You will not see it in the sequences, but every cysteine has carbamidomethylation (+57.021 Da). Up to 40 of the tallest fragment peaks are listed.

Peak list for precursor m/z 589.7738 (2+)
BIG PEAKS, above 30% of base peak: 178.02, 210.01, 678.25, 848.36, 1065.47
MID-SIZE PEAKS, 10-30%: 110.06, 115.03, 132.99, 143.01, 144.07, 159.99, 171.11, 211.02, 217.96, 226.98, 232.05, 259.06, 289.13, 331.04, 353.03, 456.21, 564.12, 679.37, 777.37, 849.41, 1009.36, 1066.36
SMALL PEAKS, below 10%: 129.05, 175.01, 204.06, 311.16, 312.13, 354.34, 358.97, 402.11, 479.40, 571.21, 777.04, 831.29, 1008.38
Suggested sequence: IGCAVNTCQR
Confidence: 0.99
Formula: C45H79N17O16S2 | Theoretical neutral mass: 1177.5332 Da | Intensity explained: 42% | Backbone bonds with an ion: 7 of 9 | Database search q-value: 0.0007 | Precursor neutral mass: 1177.533 Da | Stretches of unproven order: T7-Q9
Peaks accounted for: y_9+ 1065.47; y_5+ 678.25; y_7+ 848.36; y_6+ 777.37; a_2+ 143.01; b_3+ 331.04; y_7+ M+1 849.41; y_4+ 564.12; y_9+ M+1 1066.36; y_5+ M+1 679.37; b_2+ 171.11; y_7-NH3+ 831.29; y_8+ 1008.38; y_1+ 175.01; b_4+ 402.11

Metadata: Cleaved with trypsin. Fragmentation mode: HCD. Fragment masses are of low resolution, good to about 0.5 m/z.